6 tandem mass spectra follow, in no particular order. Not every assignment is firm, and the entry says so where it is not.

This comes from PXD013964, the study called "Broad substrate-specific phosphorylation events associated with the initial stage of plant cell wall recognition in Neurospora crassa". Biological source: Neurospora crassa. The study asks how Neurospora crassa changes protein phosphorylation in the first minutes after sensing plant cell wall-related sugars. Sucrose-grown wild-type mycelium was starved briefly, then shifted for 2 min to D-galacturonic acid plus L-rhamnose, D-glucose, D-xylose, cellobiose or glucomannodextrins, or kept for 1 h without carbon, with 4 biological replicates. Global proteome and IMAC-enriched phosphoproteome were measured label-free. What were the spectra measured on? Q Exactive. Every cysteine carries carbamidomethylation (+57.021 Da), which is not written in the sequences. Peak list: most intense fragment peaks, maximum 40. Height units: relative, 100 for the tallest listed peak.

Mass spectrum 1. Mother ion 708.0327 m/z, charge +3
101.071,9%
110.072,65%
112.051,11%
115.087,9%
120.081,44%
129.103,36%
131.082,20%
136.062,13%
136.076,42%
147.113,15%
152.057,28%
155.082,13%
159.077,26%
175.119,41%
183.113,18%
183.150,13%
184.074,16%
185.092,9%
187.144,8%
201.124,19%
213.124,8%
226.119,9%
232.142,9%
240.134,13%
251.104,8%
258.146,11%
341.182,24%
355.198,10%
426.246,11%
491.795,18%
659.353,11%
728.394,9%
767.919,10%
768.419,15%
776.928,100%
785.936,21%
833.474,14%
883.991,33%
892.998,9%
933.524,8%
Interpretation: no reliable match
Precursor neutral mass: 2121.076 Da

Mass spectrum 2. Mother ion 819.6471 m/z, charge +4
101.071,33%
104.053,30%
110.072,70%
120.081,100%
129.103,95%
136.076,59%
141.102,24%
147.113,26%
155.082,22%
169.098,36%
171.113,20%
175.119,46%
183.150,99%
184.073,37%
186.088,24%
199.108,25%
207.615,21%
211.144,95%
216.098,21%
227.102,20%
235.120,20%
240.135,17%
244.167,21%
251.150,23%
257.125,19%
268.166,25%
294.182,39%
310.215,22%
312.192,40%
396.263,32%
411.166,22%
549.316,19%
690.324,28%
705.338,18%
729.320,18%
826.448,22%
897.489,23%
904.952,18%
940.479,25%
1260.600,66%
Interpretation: no peptide assigned
Precursor neutral mass: 3274.559 Da

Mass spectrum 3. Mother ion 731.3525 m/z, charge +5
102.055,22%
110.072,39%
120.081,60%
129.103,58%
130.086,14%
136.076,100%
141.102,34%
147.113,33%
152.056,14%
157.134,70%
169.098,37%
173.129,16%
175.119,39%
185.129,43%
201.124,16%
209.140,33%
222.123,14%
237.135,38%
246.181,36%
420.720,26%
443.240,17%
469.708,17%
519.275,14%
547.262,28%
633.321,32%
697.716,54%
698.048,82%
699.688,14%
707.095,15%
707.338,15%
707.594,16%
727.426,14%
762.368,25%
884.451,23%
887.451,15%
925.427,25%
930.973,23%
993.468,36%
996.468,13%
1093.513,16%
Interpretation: not identified
Precursor neutral mass: 3651.726 Da

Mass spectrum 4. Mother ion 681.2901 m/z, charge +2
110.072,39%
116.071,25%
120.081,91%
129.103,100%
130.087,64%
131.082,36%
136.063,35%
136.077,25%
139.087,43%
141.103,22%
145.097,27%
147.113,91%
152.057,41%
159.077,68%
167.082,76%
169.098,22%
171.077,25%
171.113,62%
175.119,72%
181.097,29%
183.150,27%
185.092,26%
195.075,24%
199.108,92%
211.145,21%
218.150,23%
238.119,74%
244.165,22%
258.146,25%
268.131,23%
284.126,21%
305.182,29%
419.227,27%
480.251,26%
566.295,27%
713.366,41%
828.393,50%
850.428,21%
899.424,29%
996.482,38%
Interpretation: TPS[+79.9663]PADFFNSAK (0.80); else T[+79.9663]PSPADFFNSAK (0.15)
Precursor neutral mass: 1360.566 Da
Assigned peaks for the first candidate:
ion	m/z
y_1	147.113
y_2	218.150
y_3	305.182
y_4	419.227
y_5	566.295
y_6	713.366
y_7	828.393
y_8	899.424
y_9	996.482
b_2	199.108
y_1-H2O	129.103
y_1-NH3	130.087
b_2-H2O	181.097
b_3-H3PO4	268.131
a_2	171.113
internal SA-CO	131.082
internal PA-CO	141.103
internal SA	159.077
internal PA	169.098
internal PAD	284.126
Imm-F	120.081

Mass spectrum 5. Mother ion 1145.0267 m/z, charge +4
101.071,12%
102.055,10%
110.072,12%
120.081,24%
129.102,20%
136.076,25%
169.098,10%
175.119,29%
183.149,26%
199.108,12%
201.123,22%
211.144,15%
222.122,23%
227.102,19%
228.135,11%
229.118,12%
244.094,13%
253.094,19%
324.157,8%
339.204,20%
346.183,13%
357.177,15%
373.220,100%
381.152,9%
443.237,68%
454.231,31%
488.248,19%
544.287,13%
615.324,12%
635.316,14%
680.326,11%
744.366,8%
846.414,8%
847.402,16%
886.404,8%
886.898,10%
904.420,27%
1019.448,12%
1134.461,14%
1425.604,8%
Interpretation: unknown
Precursor neutral mass: 4576.078 Da

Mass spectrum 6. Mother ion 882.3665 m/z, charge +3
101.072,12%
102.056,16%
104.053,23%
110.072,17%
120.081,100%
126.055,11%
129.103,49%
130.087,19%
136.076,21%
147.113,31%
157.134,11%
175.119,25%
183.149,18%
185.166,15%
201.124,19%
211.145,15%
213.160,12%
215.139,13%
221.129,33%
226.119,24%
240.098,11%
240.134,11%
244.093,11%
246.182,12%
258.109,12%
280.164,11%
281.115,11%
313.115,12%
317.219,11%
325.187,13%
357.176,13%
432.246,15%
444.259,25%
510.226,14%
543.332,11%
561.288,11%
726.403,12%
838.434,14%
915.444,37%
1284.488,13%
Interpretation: unidentified
Precursor neutral mass: 2644.078 Da